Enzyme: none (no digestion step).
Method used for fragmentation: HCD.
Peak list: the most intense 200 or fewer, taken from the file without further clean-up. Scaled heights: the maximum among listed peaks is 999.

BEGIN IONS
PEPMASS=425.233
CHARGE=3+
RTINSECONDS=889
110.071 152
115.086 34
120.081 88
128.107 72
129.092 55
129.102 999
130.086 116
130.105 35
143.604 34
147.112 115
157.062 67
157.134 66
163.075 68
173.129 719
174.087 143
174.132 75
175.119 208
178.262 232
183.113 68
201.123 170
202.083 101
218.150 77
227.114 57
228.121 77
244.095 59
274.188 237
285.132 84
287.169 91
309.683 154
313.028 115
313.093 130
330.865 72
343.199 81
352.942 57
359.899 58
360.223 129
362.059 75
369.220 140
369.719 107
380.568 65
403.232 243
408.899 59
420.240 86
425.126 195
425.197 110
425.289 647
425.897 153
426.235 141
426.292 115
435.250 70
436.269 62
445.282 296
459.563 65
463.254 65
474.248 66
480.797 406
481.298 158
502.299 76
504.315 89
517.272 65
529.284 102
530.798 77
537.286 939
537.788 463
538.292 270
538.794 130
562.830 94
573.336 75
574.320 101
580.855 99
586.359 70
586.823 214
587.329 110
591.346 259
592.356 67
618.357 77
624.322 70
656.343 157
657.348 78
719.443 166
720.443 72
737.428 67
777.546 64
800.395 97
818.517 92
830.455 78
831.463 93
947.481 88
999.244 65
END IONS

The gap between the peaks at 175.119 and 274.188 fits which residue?
Gap of 99.069 observed, consistent with residue mass 99.068 for valine (V).

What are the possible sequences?
TVSRPDSKEVR (99%)

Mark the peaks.
a2 = 173.129; a2 isotope = 174.132; y1 = 175.119; b2-18 = 183.113; b2 = 201.123; y2 = 274.188; y5(2+) = 309.683; y3 = 403.232; y9(2+) = 537.286; y9(2+) isotope = 537.788; y9(2+) 2nd isotope = 538.292; y9(2+) 3rd isotope = 538.794; y10(2+) = 586.823; y10(2+) isotope = 587.329; y5 = 618.357; b6 = 656.343; b6 isotope = 657.348

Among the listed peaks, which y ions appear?
y1, y2, y3, y5, y9 and y10.

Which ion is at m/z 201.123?
You are looking at b2 at m/z 201.123, which corresponds to the first 2 residues (TV), charge 1+.

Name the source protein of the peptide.
Microtubule-actin cross-linking factor 1, isoforms 1/2/3/4/5 (MACF1, Q9UPN3), residues 3195 to 3205.

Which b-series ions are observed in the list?
b2 and b6.